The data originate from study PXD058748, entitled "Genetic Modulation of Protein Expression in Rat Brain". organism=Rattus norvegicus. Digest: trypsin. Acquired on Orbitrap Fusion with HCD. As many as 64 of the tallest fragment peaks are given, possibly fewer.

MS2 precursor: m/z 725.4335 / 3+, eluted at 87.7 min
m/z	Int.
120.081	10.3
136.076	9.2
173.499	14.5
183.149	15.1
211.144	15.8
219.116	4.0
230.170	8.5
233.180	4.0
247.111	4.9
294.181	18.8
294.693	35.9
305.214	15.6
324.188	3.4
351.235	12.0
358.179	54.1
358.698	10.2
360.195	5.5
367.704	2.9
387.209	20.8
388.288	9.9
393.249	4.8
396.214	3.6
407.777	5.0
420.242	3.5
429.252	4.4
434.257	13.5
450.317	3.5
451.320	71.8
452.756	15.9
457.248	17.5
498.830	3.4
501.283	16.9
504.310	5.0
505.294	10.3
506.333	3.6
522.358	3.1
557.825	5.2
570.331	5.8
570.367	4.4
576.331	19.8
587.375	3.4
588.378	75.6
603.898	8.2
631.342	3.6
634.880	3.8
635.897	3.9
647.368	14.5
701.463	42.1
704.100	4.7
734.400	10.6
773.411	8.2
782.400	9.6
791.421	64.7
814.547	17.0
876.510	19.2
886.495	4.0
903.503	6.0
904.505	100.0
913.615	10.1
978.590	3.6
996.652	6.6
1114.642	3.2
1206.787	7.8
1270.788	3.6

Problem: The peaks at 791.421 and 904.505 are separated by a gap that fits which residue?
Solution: A gap of 113.084 fits leucine or isoleucine (L/I), residue mass 113.084.

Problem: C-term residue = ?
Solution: Lysine, symbol K.

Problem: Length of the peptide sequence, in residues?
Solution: It contains 15 residues.

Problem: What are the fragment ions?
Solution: y1 (451.320) | y2 (588.378) | y2²⁺ (294.693) | y3 (701.463) | y3²⁺ (351.235) | y4 (814.547) | y4²⁺ (407.777) | y5 (913.615) | y7²⁺ (587.375) | y8 (1270.788) | y8²⁺ (635.897) | b1 (434.257) | b2 (505.294) | b3 (576.331) | b4 (647.368) | b5 (734.400) | b6 (791.421) | b7 (904.505) | b9 (1114.642) | y2-H2O (570.367) | y6-CH4SO (996.652) | y8-CH4SO (1206.787) | y8-CH4SO²⁺ (603.898) | b6-H2O (773.411) | b7-H2O (886.495) | a7 (876.510) | precursor-CH4SO³⁺ (704.100) | internal LP-CO (183.149) | internal LP (211.144) | internal M[+15.9949]V-CO (219.116) | internal M[+15.9949]V (247.111) | internal PLM[+15.9949] (358.179) | internal LM[+15.9949]V (360.195) | internal PLM[+15.9949]V (457.248) | internal PLM[+15.9949]VI (570.331) | intact tag (305.214)

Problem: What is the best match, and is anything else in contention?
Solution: [+304.2071]-EAAASGLPLM[+15.9949]VIIHK[+304.2071] 99%

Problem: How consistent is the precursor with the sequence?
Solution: Error -0.1 ppm vs. calculated m/z 725.4336.

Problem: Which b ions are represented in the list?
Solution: b1, b2, b3, b4, b5, b6, b7 and b9.